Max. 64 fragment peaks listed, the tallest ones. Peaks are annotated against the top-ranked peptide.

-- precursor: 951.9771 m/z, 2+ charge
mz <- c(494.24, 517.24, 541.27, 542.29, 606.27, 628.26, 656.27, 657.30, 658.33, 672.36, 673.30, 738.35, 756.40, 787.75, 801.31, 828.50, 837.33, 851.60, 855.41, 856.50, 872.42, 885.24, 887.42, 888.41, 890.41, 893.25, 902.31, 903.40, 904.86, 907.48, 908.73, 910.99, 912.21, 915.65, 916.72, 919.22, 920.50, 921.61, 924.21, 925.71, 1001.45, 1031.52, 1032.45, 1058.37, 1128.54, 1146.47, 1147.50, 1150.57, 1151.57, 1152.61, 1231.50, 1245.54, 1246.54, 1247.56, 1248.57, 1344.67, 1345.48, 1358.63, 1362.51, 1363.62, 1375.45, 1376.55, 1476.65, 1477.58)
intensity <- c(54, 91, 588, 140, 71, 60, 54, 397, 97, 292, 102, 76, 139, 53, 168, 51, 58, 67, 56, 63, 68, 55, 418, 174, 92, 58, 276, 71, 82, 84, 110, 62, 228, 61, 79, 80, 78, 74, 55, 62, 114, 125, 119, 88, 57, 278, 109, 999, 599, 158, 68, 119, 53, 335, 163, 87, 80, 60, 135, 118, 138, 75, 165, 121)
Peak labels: 541.27 is y5, 1247.56 is y11, 672.36 is y6, 1146.47 is y10, 902.31 is y8, 801.31 is y7, 1476.65 is y13, 1248.57 is y11+i, 542.29 is y5+i, 1375.45 is y12, 1362.51 is b12, 1031.52 is y9, 1477.58 is y13+i, 1363.62 is b12+i, 1001.45 is b9, 1147.50 is y10+i, 673.30 is y6+i, 1376.55 is y12+i, 903.40 is y8+i, 1231.50 is b11, 872.42 is b8, 628.26 is a6, 1358.63 is y12-17, 1128.54 is y10-18, 855.41 is b8-17, 656.27 is b6
Proposed sequence: LVDVTQTDETEMPVVAR
Confidence in the match: 99%
PTMs: none; Chemical formula: C80H135N21O30S; Precursor error: -0.4 ppm; Intensity explained: 42%; Backbone bonds with an ion: 9 of 16; Protein: Unspecified product (TCDM_00709, V5BBE3); Taxon: Trypanosoma cruzi; Precursor neutral mass: 1901.940 Da

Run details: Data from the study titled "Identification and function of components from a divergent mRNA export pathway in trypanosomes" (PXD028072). Sample organism: Trypanosoma cruzi Dm28c. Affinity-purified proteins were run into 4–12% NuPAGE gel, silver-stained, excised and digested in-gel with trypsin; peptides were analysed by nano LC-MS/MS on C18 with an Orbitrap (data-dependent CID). Sample conditions: strain: Dm28c; genotype: wild type. Enzyme used for proteolysis: trypsin. Instrument of acquisition: LTQ Orbitrap XL ETD. Expect fragment mass errors of up to 0.5 m/z.